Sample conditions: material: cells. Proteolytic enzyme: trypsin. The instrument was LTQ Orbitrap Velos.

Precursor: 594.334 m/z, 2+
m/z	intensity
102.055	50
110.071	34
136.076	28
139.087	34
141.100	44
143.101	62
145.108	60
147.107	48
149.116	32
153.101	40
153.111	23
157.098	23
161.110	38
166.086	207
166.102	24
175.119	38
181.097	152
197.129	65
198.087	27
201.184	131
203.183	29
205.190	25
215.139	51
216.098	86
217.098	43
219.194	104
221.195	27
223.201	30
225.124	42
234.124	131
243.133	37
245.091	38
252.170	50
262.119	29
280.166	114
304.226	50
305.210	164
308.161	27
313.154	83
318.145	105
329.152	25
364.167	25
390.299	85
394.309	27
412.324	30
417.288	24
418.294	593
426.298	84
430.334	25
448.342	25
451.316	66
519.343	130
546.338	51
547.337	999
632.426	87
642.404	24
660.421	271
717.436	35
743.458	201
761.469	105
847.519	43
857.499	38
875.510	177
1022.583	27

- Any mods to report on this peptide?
  Yes, the peptide is modified: an iTRAQ 8-plex tag on the N-terminus.

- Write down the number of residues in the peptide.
  7 amino acid residues.

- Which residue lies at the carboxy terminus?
  Phenylalanine, written F.

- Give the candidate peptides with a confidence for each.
  [iTRAQ8plex]-LELTNFF, very strong

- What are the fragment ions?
  y1 (166.086) | y2 (313.154) | b1 (418.294) | b2 (547.337) | b3 (660.421) | b4 (761.469) | b5 (875.510) | b6 (1022.583) | b4-18 (743.458) | b5-18 (857.499) | a1 (390.299) | a2 (519.343) | a3 (632.426) | a5 (847.519) | int. LT-18 (197.129) | int. TN-18 (198.087) | int. LT (215.139) | int. TN (216.098) | int. EL-18 (225.124) | int. NF-28 (234.124) | int. EL (243.133) | int. NF (262.119) | imm. E (102.055) | tag ion (305.210)

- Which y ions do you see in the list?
  y1 and y2.

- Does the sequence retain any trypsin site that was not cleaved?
  No site was missed.